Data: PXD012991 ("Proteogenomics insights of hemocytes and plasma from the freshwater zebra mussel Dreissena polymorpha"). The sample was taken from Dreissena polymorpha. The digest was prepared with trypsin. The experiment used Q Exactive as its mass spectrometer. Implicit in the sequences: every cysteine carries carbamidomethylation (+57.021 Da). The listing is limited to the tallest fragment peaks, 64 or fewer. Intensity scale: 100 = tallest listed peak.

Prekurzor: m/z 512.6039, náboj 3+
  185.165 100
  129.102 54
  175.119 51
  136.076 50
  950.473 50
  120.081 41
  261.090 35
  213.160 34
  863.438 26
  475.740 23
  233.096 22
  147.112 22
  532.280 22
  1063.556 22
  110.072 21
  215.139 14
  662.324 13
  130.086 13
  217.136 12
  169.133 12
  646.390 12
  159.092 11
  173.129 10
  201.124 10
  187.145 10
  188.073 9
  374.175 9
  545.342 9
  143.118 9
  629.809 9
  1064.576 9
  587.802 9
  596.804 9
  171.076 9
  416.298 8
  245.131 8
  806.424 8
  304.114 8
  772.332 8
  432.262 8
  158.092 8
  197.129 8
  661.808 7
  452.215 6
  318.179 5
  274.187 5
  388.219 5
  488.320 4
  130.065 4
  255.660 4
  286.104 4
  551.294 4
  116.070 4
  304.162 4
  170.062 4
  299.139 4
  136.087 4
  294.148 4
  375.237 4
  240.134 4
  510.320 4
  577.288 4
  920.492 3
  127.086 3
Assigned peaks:
mz,ion
185.17,a2
175.12,y1
950.47,y8
261.09,int. ME
213.16,b2
863.44,y7
475.74,y8(2+)
233.10,int. ME-CO
532.28,y9(2+)
1063.56,y9
215.14,int. TL
662.32,y11(2+)
217.14,int. LM-CO
646.39,y5
173.13,int. LS-CO
201.12,int. LS
187.15,int. TL-CO
374.18,int. LME
545.34,y4
587.80,y10-H2O(2+)
596.80,y10(2+)
245.13,int. LM
806.42,y6
432.26,y3
158.09,y1-NH3
197.13,int. TL-H2O
304.16,y2
Putative IDs:
1. VLMELSGCTLKER: 0.99
PTMs: only the fixed ones | Monoisotopic mass: 1534.7847 Da | Error: +3.3 ppm | Intensity explained: 59% | Cleavages seen: 11 of 12 | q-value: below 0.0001 | From protein: Vitellogenin domain-containing protein (DPMN_192633, A0A9D4BFA6) | Protein positions: 89-101 | Taxon: Dreissena polymorpha | Observed mass: 1534.790 Da